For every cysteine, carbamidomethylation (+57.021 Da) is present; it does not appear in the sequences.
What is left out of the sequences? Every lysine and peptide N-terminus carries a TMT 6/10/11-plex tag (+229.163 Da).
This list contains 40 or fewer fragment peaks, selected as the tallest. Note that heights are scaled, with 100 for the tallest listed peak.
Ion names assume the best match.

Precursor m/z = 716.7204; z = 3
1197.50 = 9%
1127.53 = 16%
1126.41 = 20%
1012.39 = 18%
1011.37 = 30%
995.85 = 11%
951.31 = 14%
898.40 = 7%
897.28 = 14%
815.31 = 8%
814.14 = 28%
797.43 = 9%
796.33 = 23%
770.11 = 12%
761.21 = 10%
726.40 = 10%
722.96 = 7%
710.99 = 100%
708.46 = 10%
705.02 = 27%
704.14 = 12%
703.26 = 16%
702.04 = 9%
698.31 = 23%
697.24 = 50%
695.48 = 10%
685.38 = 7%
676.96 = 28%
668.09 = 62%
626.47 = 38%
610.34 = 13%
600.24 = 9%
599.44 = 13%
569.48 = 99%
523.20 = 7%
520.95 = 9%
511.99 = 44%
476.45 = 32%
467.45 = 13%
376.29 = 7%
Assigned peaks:
569.48 b8^2+
668.09 y10^2+
697.24 y4
511.99 b7^2+
626.47 b9^2+
476.45 b6^2+
1011.37 y7
676.96 b10^2+
814.14 b5
796.33 y5
698.31 y4 M+1
1126.41 y8
1012.39 y7 M+1
1127.53 y8 M+1
897.28 y6
951.31 b6
610.34 y3
599.44 y9^2+
770.11 b12^2+
726.40 b11^2+
761.21 b12-NH3^2+ or b12-H2O^2+
1197.50 y9
797.43 y5 M+1
815.31 b5 M+1
523.20 y2
898.40 y6 M+1
685.38 a4
376.29 y1
Candidate: NQQITHAN[Deamidated]NTVSSFK
Confidence in the match: more likely than not, 70%
Alternative assignments: NQQITHANN[Deamidated]TVSSFK [less likely, 25%]
The doubt is over which residue is modified.
Protein match: Heat shock protein 105 kDa (Hsph1, Q61699) | Location: 54-68 | Protein's organism: Mus musculus

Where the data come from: Sample: Mus musculus. The proteins were cleaved with trypsin. For these spectra the fragmentation method was CID. MS2 resolution: low (0.5 m/z tolerance).